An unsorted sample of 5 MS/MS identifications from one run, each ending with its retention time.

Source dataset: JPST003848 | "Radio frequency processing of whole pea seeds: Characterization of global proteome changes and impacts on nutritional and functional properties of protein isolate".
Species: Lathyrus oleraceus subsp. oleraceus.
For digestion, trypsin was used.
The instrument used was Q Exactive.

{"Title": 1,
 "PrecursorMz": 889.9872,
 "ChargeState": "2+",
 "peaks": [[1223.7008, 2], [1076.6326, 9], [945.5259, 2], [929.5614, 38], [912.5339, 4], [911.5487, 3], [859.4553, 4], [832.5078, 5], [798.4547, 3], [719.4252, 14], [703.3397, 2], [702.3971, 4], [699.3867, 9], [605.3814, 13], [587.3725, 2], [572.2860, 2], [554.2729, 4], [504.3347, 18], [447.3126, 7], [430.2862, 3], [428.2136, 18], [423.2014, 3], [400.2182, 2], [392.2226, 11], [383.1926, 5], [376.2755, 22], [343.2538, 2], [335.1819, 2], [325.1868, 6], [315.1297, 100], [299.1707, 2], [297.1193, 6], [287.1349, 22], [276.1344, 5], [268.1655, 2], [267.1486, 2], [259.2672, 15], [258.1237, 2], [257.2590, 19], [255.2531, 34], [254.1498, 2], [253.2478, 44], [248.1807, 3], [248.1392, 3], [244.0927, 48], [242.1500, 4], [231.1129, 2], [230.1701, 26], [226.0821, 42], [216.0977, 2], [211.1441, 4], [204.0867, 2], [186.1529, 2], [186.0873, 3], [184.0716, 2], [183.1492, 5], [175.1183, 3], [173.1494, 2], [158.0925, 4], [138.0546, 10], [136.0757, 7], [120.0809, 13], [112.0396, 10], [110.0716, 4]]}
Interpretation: (+42.01)-SNAIQFFPLNTGAK(+229.16) [confident]
Annotation:
376.28 y1
447.31 y2
504.33 y3
605.38 y4
719.43 y5
832.51 y6
929.56 y7
1076.63 y8
1223.70 y9
244.09 b2
315.13 b3
428.21 b4
703.34 b6
430.29 y2-NH3
587.37 y4-H2O
702.40 y5-NH3
911.55 y7-H2O
912.53 y7-NH3
226.08 b2-H2O
297.12 b3-H2O
216.10 a2
287.13 a3
400.22 a4
158.09 int NA-CO
183.15 int PL-CO
186.09 int NA
211.14 int PL
242.15 int IQ
248.14 int QF-CO
276.13 int QF
299.17 int NAI
325.19 int PLN
423.20 int QFF
120.08 immonium F
230.17 cleaved tag
Recorded at 82.1 min

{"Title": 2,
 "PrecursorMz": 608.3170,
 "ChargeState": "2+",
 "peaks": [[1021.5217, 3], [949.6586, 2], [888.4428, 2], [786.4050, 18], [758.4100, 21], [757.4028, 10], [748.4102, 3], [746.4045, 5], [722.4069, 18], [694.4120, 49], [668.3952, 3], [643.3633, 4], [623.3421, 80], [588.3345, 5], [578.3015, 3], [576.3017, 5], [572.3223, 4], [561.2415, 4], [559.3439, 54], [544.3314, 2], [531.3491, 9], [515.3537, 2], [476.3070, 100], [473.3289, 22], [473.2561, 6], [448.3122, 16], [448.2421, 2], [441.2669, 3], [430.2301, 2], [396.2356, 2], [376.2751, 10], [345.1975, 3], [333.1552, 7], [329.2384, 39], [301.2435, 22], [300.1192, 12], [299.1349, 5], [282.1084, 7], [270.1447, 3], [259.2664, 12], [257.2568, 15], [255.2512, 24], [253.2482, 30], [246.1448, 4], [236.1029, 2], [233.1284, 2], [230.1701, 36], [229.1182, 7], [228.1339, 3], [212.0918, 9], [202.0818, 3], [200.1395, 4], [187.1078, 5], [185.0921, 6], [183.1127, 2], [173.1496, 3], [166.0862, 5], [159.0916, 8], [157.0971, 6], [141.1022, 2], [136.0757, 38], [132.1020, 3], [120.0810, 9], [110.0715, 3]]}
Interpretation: (+229.16)-VFM(+15.99)YPSNI [confident]
Annotation:
132.10 y1
246.14 y2
430.23 y4
329.24 b1
476.31 b2
623.34 b3
786.41 b4
228.13 y2-H2O
229.12 y2-NH3
559.34 b3-CH4SO
722.41 b4-CH4SO
301.24 a1
448.31 a2
758.41 a4
157.10 int PS-CO
185.09 int PS
202.08 int SN
299.13 int PSN
120.08 immonium F
136.08 immonium Y
230.17 cleaved tag
Recorded at 66.5 min

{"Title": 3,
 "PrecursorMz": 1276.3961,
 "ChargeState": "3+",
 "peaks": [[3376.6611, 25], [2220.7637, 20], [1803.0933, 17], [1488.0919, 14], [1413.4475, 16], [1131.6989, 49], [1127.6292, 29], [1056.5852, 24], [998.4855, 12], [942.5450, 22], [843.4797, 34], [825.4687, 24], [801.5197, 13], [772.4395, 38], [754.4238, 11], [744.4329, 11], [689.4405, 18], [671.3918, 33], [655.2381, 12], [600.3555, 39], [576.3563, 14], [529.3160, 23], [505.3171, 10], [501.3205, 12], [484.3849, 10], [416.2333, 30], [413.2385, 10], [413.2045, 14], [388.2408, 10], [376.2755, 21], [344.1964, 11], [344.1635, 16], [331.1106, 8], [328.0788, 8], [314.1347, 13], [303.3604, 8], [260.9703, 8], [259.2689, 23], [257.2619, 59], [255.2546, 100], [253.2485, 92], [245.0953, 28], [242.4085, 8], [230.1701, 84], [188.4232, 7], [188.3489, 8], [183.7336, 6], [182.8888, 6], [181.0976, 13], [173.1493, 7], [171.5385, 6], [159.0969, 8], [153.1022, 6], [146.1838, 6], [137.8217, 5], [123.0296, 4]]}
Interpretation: (+229.16)-GELAATAVNAPM(+15.99)VPSEVLTELK(+229.16)PFVVLAEK(+229.16) [confident]
Annotation:
376.28 y1
505.32 y2
576.36 y3
689.44 y4
1131.70 y8
801.52 y10++
416.23 b2
529.32 b3
600.36 b4
671.39 b5
772.44 b6
843.48 b7
942.55 b8
1056.59 b9
1127.63 b10
754.42 b6-H2O
825.47 b7-H2O
388.24 a2
501.32 a3
314.13 int PSE
344.16 int PM(+15.99)V
344.20 int PFV
413.20 int VPSE
413.24 int VLAE
230.17 cleaved tag
Recorded at 96.7 min

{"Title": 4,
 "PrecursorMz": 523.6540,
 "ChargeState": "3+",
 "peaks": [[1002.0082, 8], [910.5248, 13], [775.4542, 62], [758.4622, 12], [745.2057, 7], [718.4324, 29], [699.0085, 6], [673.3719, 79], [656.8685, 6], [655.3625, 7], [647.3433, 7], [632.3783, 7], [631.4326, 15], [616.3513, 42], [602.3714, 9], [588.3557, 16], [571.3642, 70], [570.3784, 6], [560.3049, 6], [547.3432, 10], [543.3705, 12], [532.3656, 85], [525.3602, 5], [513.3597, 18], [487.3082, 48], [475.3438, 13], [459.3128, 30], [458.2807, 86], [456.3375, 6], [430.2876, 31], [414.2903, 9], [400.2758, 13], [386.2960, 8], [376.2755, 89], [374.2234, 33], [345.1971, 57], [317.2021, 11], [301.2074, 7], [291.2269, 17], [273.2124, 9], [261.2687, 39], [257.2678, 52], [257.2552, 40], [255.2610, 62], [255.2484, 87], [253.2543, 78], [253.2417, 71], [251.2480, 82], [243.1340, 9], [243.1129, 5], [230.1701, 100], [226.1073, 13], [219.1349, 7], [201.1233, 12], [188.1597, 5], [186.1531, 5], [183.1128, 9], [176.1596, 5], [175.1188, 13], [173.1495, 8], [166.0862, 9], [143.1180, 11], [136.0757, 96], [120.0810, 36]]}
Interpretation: (+229.16)-DLIFGYVGVK(+229.16) [confident]
Annotation:
376.28 y1
475.34 y2
532.37 y3
631.43 y4
345.20 b1
458.28 b2
571.36 b3
718.43 b4
775.45 b5
317.20 a1
430.29 a2
543.37 a3
120.08 immonium F
136.08 immonium Y
230.17 cleaved tag
Recorded at 73.2 min

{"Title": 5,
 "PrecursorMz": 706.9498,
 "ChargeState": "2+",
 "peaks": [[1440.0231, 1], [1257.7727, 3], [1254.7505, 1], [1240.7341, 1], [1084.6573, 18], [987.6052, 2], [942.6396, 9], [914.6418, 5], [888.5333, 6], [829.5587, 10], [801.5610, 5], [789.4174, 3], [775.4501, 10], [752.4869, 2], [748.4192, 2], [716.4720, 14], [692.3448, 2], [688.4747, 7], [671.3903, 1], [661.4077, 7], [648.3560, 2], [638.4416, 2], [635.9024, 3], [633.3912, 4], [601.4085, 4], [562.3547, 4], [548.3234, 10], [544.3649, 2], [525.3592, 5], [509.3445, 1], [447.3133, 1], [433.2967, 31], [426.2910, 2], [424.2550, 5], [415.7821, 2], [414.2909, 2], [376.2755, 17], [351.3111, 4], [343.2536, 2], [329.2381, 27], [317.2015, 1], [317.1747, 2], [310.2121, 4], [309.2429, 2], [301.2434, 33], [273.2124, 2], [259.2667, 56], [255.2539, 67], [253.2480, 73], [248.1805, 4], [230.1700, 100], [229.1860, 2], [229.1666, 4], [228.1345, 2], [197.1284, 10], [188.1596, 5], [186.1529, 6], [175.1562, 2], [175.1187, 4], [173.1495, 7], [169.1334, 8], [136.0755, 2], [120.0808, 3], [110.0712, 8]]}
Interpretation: (+229.16)-VPVINIDGK(+229.16) [confident]
Annotation:
376.28 y1
433.30 y2
548.32 y3
661.41 y4
775.45 y5
888.53 y6
987.61 y7
1084.66 y8
329.24 b1
426.29 b2
525.36 b3
638.44 b4
752.49 b5
301.24 a1
310.21 int PVI
424.26 int PVIN
230.17 cleaved tag
Recorded at 59.7 min